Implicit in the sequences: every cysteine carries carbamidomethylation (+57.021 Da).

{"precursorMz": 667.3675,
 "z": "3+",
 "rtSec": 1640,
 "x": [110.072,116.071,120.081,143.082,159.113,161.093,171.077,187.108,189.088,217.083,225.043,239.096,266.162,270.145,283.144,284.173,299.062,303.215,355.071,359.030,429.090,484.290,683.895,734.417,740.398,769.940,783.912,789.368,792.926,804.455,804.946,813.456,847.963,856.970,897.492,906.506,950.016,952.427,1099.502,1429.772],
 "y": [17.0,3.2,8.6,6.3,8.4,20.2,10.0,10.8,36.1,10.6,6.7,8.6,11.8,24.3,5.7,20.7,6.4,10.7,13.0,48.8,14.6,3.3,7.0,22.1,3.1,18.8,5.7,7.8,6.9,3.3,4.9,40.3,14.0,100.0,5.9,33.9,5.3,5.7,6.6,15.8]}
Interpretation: TSVSSATNTSTRPIITVHK [99%]
Modifications: none
Formula: C84H146N26O30
Theoretical neutral mass: 1999.0698 Da
Explained intensity: 68%
Backbone bonds with an ion: 9 of 18
Source protein: Host cell factor 1 (HCFC1, P51610)
Position in protein: 619-637
Species: Homo sapiens
Observed mass: 1999.081 Da
Residues whose order the peaks leave open: N8-I15, T16-V17, H18-K19
Peak annotations: 110.072: Imm-H; 159.113: internal SV-CO; 161.093: a2; 171.077: b2-H2O; 187.108: internal SV; 189.088: b2; 266.162: y2-H2O; 270.145: b3-H2O; 284.173: y2; 484.290: y4; 683.895: y12++; 734.417: y13++; 769.940: y14++; 804.455: y15-H2O++; 804.946: y15-NH3++; 813.456: y15++; 847.963: y16-H2O++; 856.970: y16++; 897.492: y17-H2O++; 906.506: y17++; 950.016: y18++

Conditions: The sample originates from Homo sapiens. The data were collected using HCD fragmentation.